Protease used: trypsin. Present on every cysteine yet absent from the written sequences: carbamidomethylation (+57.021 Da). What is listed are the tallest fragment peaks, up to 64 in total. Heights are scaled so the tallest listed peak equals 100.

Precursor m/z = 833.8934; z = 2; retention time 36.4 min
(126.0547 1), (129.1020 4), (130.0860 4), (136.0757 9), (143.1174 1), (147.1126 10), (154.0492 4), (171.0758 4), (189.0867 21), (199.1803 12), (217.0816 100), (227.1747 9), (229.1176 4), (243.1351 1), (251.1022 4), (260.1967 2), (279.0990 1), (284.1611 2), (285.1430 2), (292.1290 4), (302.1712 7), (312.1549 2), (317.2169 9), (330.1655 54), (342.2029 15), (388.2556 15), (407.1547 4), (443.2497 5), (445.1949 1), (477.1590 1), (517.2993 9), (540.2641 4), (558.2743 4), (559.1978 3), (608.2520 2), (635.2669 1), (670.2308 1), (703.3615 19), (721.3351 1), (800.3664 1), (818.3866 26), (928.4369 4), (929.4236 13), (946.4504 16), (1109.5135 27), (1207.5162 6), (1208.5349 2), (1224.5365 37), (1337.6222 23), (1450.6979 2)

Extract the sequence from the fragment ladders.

The precursor sits at m/z 833.8934 with charge 2+, so the neutral mass is 1665.772 Da.

y series, read from the C-terminus, beginning at water plus a proton (19.018):
y1 147.1126: +128.0948 = K
y2 260.1967: +113.0841 = L/I
y3 317.2169: +57.0202 = G
y4 388.2556: +71.0387 = A
y5 517.2993: +129.0437 = E
y ion 703.3615: +186.0622 = a gap that may be W, or A + D, or E + G (this step gives no order)
y ion 818.3866: +115.0251 = D
y ion 946.4504: +128.0638 = Q
y ion 1109.5135: +163.0631 = Y
y ion 1224.5365: +115.0230 = D
y ion 1337.6222: +113.0857 = L/I
y ion 1450.6979: +113.0757 = L/I
From the last y ion to the whole peptide (MH+): 216.08 = a gap that may be D + T, or E + S (this step gives no order)

b ladder from the N-terminus, baseline proton = 1.007:
b2 217.0816: +216.0743 = a gap that may be D + T, or E + S (this step gives no order)
b3 330.1655: +113.0839 = L/I
b4 443.2497: +113.0842 = L/I
b5 558.2743: +115.0246 = D
b6 721.3351: +163.0608 = Y

That gives <216.0743>LLDYQD<186.0622>EAGLK; these steps do not settle the rest. Any L could be I.

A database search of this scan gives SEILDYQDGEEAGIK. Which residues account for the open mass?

- SE: calculated 216.075, observed 216.0743
- GE: calculated 186.064, observed 186.0622
Peptide mass: 1665.773 Da (calculated).

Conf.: confident, 99%
Fragment matches:
m/z 147.1126: y1 +K
m/z 260.1967: y2 +I
m/z 317.2169: y3 +G
m/z 388.2556: y4 +A
m/z 517.2993: y5 +E
m/z 703.3615: y7 +GE
m/z 818.3866: y8 +D
m/z 946.4504: y9 +Q
m/z 1109.5135: y10 +Y
m/z 1224.5365: y11 +D
m/z 1337.6222: y12 +L
m/z 1450.6979: y13 +I
m/z 217.0816: b2 +SE
m/z 330.1655: b3 +I
m/z 443.2497: b4 +L
m/z 558.2743: b5 +D
m/z 721.3351: b6 +Y
m/z 129.1020: y1-18
m/z 130.0860: y1-17
m/z 928.4369: y9-18
m/z 929.4236: y9-17
m/z 1207.5162: y11-17
m/z 312.1549: b3-18
m/z 540.2641: b5-18
m/z 189.0867: a2
m/z 302.1712: a3
m/z 199.1803: IL-28 internal
m/z 227.1747: IL internal
m/z 229.1176: LD internal
m/z 243.1351: EI internal
m/z 251.1022: DY-28 internal
m/z 279.0990: DY internal
m/z 292.1290: YQ internal
m/z 342.2029: ILD internal
m/z 407.1547: DYQ internal
m/z 136.0757: immonium Y